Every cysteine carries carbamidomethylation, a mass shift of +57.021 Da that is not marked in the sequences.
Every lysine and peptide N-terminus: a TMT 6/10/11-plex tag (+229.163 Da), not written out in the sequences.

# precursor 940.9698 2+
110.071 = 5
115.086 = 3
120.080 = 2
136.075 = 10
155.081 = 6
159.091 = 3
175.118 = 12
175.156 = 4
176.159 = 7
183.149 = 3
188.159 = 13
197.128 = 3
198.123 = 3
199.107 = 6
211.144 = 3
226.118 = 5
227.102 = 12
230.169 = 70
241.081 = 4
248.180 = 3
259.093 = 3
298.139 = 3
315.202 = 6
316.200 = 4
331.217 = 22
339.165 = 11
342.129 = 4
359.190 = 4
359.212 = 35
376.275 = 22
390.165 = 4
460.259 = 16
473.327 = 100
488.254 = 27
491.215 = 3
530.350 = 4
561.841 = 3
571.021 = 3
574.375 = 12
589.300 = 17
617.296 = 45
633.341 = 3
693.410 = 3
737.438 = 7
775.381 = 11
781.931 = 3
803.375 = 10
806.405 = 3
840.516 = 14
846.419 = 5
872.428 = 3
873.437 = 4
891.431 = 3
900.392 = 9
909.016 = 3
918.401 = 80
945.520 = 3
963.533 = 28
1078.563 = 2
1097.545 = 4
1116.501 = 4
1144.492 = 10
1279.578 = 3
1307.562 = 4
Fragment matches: y2 = 473.327, b5 = 918.401, tag ion = 230.169, b3 = 617.296, b1 = 359.212, y6 = 963.533, b2 = 488.254, y1 = 376.275, a1 = 331.217, a3 = 589.300, a2 = 460.259, y3 = 574.375, int PE = 227.102, a4 = 775.381, b7 = 1144.492, b4 = 803.375, immonium Y = 136.075, b5-H2O = 900.392, y4 = 737.438, int TP = 199.107, int EE-H2O = 241.081, a7 = 1116.501, int DPE = 342.129, int PEY = 390.165, b8 = 1307.562, immonium W = 159.091, y6-H2O = 945.520, int PEYT = 491.215, int EE = 259.093, y7 = 1078.563
Proposed peptide: EEEWDPEYTPK
Posterior probability: 0.99
Chemical formula: C80[13C]8H127N15[15N]2O28; Theoretical neutral mass: 1879.9246 Da; Mass error: +0.3 ppm; Measured neutral mass: 1879.925 Da

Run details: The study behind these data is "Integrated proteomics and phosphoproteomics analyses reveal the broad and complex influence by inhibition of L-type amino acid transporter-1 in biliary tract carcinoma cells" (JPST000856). Taxonomy: Homo sapiens. Conditions of this sample: strain: KKU-100; material: biliary tract cancer cells; extract: whole proteome. Proteolysis was carried out with trypsin. Note that the instrument was Q Exactive.